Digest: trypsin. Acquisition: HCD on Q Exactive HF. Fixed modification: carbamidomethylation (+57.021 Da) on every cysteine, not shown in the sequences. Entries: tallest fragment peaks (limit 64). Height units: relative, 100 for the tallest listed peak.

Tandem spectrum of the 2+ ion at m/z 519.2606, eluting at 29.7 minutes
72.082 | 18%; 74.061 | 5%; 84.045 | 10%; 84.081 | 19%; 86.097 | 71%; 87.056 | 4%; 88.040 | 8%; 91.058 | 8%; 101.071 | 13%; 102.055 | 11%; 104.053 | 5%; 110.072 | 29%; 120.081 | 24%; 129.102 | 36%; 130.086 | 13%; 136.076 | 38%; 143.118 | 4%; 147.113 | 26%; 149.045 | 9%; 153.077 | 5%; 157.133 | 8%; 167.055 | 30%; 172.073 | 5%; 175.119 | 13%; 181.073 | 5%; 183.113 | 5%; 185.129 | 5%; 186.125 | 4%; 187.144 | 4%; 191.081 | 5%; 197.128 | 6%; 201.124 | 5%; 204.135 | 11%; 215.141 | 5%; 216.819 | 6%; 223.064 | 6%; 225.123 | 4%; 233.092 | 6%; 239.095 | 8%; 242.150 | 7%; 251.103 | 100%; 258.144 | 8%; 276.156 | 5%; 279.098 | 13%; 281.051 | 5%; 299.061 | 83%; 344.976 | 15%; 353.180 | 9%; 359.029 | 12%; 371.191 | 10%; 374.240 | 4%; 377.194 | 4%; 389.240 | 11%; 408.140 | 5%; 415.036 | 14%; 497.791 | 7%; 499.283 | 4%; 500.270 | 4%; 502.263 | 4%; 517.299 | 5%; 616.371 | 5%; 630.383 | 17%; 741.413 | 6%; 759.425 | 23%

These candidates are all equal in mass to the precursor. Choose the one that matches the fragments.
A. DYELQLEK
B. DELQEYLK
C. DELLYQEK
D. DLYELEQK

A, i.e. DYELQLEK.

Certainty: 0.99
Matched peaks: 147.113 y1; 276.156 y2; 389.240 y3; 517.299 y4; 630.383 y5; 759.425 y6; 279.098 b2; 408.140 b3; 129.102 y1-18; 130.086 y1-17; 258.144 y2-18; 499.283 y4-18; 500.270 y4-17; 741.413 y6-18; 88.040 a1; 251.103 a2; 242.150 internal-LQ; 353.180 internal-ELQ-18; 371.191 internal-ELQ; 84.045 imm. E-18; 84.081 imm. K-17; 86.097 imm. L/I; 101.071 imm. Q; 102.055 imm. E; 136.076 imm. Y